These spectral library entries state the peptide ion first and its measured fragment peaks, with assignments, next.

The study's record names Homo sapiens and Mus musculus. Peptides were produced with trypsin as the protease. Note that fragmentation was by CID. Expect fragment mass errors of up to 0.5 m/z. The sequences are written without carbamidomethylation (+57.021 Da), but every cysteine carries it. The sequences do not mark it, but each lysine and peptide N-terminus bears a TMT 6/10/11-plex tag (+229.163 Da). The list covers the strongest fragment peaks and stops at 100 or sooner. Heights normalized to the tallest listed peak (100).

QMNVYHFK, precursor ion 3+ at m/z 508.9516
'230.2' '4'
'231.1' '1'
'257.2' '1'
'273.1' '4'
'285.2' '3'
'301.2' '6'
'302.2' '3'
'321.8' '1'
'329.2' '2'
'330.7' '52' = y3²⁺
'337.7' '3'
'343.3' '1'
'351.7' '5' = b4²⁺
'358.3' '5'
'375.3' '1'
'376.3' '34' = y1
'377.2' '3' = y1 isotope
'394.7' '2'
'403.4' '1'
'412.2' '13' = y4²⁺
'412.8' '4'
'461.9' '2'
'479.6' '3'
'487.9' '16'
'489.1' '2'
'492.8' '2' = b6-H2O²⁺
'501.7' '39' = b6²⁺
'502.9' '5'
'503.8' '1'
'522.3' '4'
'523.4' '100' = y2
'524.4' '8' = y2 isotope
'561.3' '5'
'575.4' '14' = b7²⁺
'584.5' '3' = y7²⁺
'601.4' '1'
'602.4' '1'
'603.3' '22' = b3
'604.2' '3' = b3 isotope
'639.5' '1'
'642.5' '1'
'659.4' '1'
'660.3' '45' = y3
'661.1' '6'
'661.9' '3'
'674.2' '4'
'676.4' '1'
'684.1' '20'
'685.5' '6'
'686.1' '3'
'701.3' '2'
'702.4' '54' = b4
'703.3' '7' = b4 isotope
'823.3' '6'
'837.4' '3'
'864.5' '4'
'865.4' '57' = b5
'866.3' '8' = b5 isotope
'1150.5' '1'
Assignment confidence: 99%

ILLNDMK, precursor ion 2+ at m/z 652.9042
'230.1' '35'
'258.1' '8'
'315.3' '15' = a1
'329.4' '8'
'330.4' '2'
'343.3' '32' = b1
'376.3' '22' = y1
'394.9' '3'
'400.2' '2'
'428.2' '5'
'429.3' '3'
'433.3' '27'
'434.3' '15'
'456.5' '28' = b2
'498.4' '3'
'507.3' '100' = y2
'508.2' '3' = y2 isotope
'515.3' '10'
'516.3' '3'
'554.5' '6'
'555.5' '2'
'559.4' '4'
'562.3' '3'
'568.1' '3'
'569.4' '11' = b3
'572.3' '7'
'574.4' '6'
'576.6' '4'
'579.3' '2'
'582.0' '5'
'595.2' '3'
'598.9' '2'
'601.8' '4'
'604.1' '6'
'608.8' '6'
'615.2' '4'
'619.4' '24'
'620.3' '18'
'621.0' '4'
'622.3' '9' = y3
'627.9' '3'
'632.0' '3'
'634.7' '3'
'639.0' '5'
'640.5' '2'
'644.0' '43' = precursor-H2O²⁺
'644.9' '3'
'672.5' '4'
'681.9' '2'
'683.4' '6' = b4
'685.3' '11'
'686.2' '18'
'697.7' '2'
'698.6' '5'
'700.4' '4'
'702.2' '2'
'719.4' '4'
'735.1' '3'
'736.4' '28' = y4
'737.3' '4' = y4 isotope
'742.3' '2'
'745.1' '3'
'750.5' '2'
'753.8' '2'
'768.3' '2'
'769.2' '4'
'781.5' '8' = b5-NH3
'782.3' '6'
'789.5' '4'
'790.5' '5'
'798.4' '92' = b5
'799.5' '12' = b5 isotope
'821.3' '4'
'848.5' '3'
'849.3' '29' = y5
'871.4' '14'
'872.3' '13'
'873.0' '4'
'876.5' '8'
'877.5' '10'
'891.5' '3'
'929.3' '13'
'930.0' '3'
'930.7' '2'
'947.7' '10'
'959.6' '17'
'961.1' '6'
'962.6' '57' = y6
'975.9' '5'
'993.8' '3'
'1046.8' '3'
'1047.7' '14'
'1075.4' '14'
'1129.5' '5'
'1132.7' '3'
'1146.7' '11'
'1147.7' '29'
'1148.8' '4'
'1149.7' '19'
'1150.7' '12'
Assignment confidence: 99%

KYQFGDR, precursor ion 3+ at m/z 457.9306
'131.2' '1'
'158.0' '2'
'175.2' '10' = y1
'230.3' '2'
'248.2' '9'
'279.9' '2'
'290.8' '1'
'294.3' '3' = b1²⁺
'308.4' '1'
'309.6' '1'
'315.2' '1'
'330.2' '1'
'339.6' '1'
'342.0' '2'
'347.2' '6' = y3
'352.1' '2'
'361.2' '3'
'362.0' '2'
'370.7' '3'
'375.8' '4' = b2²⁺
'376.4' '2'
'390.9' '2'
'395.8' '8'
'396.7' '1'
'400.2' '3'
'402.4' '2'
'408.8' '6'
'409.4' '1'
'415.5' '1'
'417.6' '1'
'424.9' '1'
'426.2' '2'
'428.0' '1'
'431.0' '2'
'433.0' '1'
'434.2' '3'
'434.8' '1'
'440.0' '6' = b3²⁺
'440.9' '2'
'441.9' '4'
'443.2' '2'
'446.1' '2'
'448.2' '4'
'448.9' '2'
'451.7' '16'
'452.4' '1'
'494.2' '5' = y4
'495.2' '2' = y4 isotope
'505.3' '1'
'513.2' '20' = b4²⁺
'521.8' '2'
'522.5' '1'
'524.6' '3'
'530.1' '1'
'532.9' '2'
'533.6' '1'
'542.0' '3' = b5²⁺
'548.7' '1'
'550.3' '1'
'558.3' '1'
'562.5' '12'
'563.5' '6'
'571.7' '4'
'579.3' '1'
'585.6' '2'
'587.2' '1'
'588.7' '2'
'590.2' '4'
'590.9' '3'
'593.0' '2'
'599.5' '100' = b6²⁺
'600.9' '2'
'606.5' '1'
'607.6' '36'
'608.8' '26'
'609.8' '5'
'612.3' '1'
'613.2' '20'
'621.7' '10'
'622.5' '9'
'748.2' '1'
'749.3' '1'
'785.7' '2'
'985.8' '1'
'1039.3' '3'
Assignment confidence: 95%

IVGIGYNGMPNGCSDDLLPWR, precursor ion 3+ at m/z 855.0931
'377.1' '3'
'442.5' '5'
'458.2' '100' = y3
'459.1' '17' = y3 isotope
'502.7' '20'
'558.5' '5'
'562.2' '4'
'571.1' '12' = y4
'572.2' '6' = y4 isotope
'601.5' '4'
'610.3' '4'
'612.3' '9' = b4
'613.1' '7'
'618.3' '13'
'619.3' '9'
'662.8' '3'
'669.0' '3'
'710.5' '4'
'715.3' '53' = y12²⁺
'716.2' '24'
'732.2' '4'
'746.1' '9'
'750.6' '3'
'754.6' '3'
'763.3' '4'
'764.2' '4'
'775.9' '3'
'779.6' '6'
'804.5' '6'
'809.2' '11' = y14²⁺
'813.9' '7'
'814.8' '7'
'816.1' '10'
'817.7' '4'
'819.1' '4'
'820.8' '10'
'821.9' '6'
'830.5' '4'
'834.7' '6'
'837.4' '7'
'844.2' '4'
'859.2' '5'
'860.2' '4'
'878.8' '3'
'882.2' '6'
'883.5' '3'
'899.4' '3'
'914.6' '4'
'916.1' '4'
'917.1' '7'
'919.1' '6'
'920.0' '3'
'931.5' '14' = b16-H2O²⁺
'934.9' '3'
'940.4' '12' = b16²⁺
'941.2' '3'
'942.7' '6'
'946.6' '7' = b7
'950.9' '9'
'951.8' '4'
'952.5' '7'
'958.4' '5'
'964.4' '3'
'972.4' '26'
'973.3' '6'
'973.9' '6'
'974.8' '8'
'976.2' '5'
'988.9' '18'
'997.3' '65' = b17²⁺
'1000.6' '5'
'1003.7' '8' = b8
'1005.0' '7'
'1009.8' '6'
'1026.2' '4'
'1035.5' '3'
'1039.7' '5'
'1044.2' '5'
'1044.9' '14' = b18-H2O²⁺ or b18-NH3²⁺
'1045.9' '8'
'1053.9' '90' = b18²⁺
'1055.1' '5'
'1056.2' '8'
'1059.4' '3'
'1077.0' '4'
'1088.9' '6'
'1106.1' '4'
'1108.8' '3'
'1125.5' '5'
'1131.6' '10'
'1134.5' '42' = b9
'1135.5' '49'
'1137.0' '6'
'1212.2' '6'
'1217.9' '4'
'1429.7' '11' = y12
'1430.6' '4' = y12 isotope
'1438.7' '4'
'1527.2' '4'
'1563.0' '5'
Assignment confidence: 99%

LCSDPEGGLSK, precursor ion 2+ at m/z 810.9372
'303.8' '2'
'315.2' '3' = a1
'343.1' '4' = b1
'376.3' '3' = y1
'400.3' '4'
'401.1' '2'
'401.9' '2'
'418.4' '4'
'463.2' '4' = y2
'503.2' '4' = b2
'547.2' '2'
'589.1' '1'
'590.4' '2'
'607.8' '2'
'608.6' '1'
'617.9' '2'
'630.9' '1'
'633.5' '5' = y4
'635.7' '2'
'644.3' '4'
'646.0' '1'
'655.4' '2'
'663.6' '3'
'666.8' '5'
'680.2' '2'
'690.5' '11' = y5
'697.1' '1'
'699.4' '1'
'701.2' '3'
'703.8' '1'
'705.3' '100' = b4
'706.2' '8' = b4 isotope
'713.9' '1'
'724.5' '1'
'733.6' '2'
'735.5' '2'
'737.6' '1'
'743.2' '2'
'756.8' '1'
'759.4' '1'
'761.7' '3'
'764.6' '4'
'765.5' '7'
'767.4' '2'
'770.4' '4'
'774.2' '3'
'776.9' '2'
'778.2' '2'
'780.3' '27'
'781.0' '3'
'781.6' '2'
'782.3' '3'
'786.2' '3'
'787.1' '3'
'789.0' '6'
'789.9' '3'
'792.8' '9'
'799.8' '2'
'801.6' '7'
'802.3' '7'
'829.7' '1'
'841.3' '3'
'880.0' '2'
'888.1' '2'
'898.4' '3' = y7-H2O
'907.6' '1'
'916.6' '99' = y7
'918.0' '3'
'931.4' '11' = b6
'938.9' '2'
'988.4' '3' = b7
'991.2' '2'
'1004.1' '1'
'1012.9' '2'
'1013.5' '2'
'1031.4' '2' = y8
'1041.7' '2'
'1045.4' '2' = b8
'1095.3' '1'
'1118.6' '6' = y9
'1131.1' '2'
'1133.5' '2'
'1134.7' '2'
'1138.1' '4'
'1158.6' '2' = b9
'1178.5' '2'
'1203.9' '3'
'1221.8' '1'
'1245.6' '2'
'1262.2' '1'
'1278.4' '5'
'1279.3' '1'
'1391.7' '2'
'1448.8' '2'
'1457.7' '2'
'1462.7' '2'
'1463.8' '5'
'1464.7' '4'
'1465.9' '11'
'1466.8' '7'
Assignment confidence: 99%